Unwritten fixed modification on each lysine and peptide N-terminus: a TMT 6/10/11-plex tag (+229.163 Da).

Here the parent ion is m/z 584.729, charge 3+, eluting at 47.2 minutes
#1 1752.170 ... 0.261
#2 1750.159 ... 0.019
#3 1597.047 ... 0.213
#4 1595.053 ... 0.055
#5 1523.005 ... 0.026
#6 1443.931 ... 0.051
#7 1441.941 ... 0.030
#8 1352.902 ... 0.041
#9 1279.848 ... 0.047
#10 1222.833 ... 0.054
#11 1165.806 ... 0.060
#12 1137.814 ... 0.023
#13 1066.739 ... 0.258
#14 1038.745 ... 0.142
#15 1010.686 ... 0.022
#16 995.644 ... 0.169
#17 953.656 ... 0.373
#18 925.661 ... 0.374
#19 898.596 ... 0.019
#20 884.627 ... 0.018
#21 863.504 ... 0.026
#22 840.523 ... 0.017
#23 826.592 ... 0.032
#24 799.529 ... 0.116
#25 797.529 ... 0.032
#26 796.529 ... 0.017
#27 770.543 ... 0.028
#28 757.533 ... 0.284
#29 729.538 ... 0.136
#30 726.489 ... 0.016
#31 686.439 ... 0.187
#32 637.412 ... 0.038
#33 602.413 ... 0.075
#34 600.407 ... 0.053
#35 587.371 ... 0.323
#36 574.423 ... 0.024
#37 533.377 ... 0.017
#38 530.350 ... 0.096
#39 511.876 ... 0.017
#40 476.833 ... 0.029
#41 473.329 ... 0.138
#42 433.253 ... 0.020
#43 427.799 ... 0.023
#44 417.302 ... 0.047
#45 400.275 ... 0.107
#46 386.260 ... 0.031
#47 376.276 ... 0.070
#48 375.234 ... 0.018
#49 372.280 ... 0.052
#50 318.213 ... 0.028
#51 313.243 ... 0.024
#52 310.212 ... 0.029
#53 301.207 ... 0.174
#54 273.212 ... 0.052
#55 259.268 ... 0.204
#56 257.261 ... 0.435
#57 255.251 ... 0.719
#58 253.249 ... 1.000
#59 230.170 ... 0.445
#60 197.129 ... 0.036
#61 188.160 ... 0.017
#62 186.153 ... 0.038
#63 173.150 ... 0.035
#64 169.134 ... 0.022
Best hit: AVKPVLVGGPK
ID confidence: 0.50
Other contenders: AVKPVIVGGPK (0.50)
Marked peaks, taking the likeliest candidate: 230.170 -> intact tag, 925.661 -> a5, 953.656 -> b5, 587.371 -> y4, 757.533 -> b3, 1752.170 -> parent, 1066.739 -> b6, 686.439 -> y5, 301.207 -> b1, 995.644 -> y8, 1038.745 -> a6, 473.329 -> y2, 729.538 -> a3, 799.529 -> y6, 400.275 -> b2, 530.350 -> y3, 376.276 -> y1, 1165.806 -> b7, 1222.833 -> b8, 372.280 -> a2, 273.212 -> a1, 1279.848 -> b9, 1352.902 -> y9, 310.212 -> PVL internal, 1137.814 -> a7, 427.799 -> b4^2, 898.596 -> y7, 726.489 -> y10^2

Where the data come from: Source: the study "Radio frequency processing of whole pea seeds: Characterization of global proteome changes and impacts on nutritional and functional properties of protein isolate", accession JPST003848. Sample from Lathyrus oleraceus subsp. oleraceus. The sample: material: seed protein isolate. Proteins were subjected to digestion with trypsin. Data acquired on Q Exactive.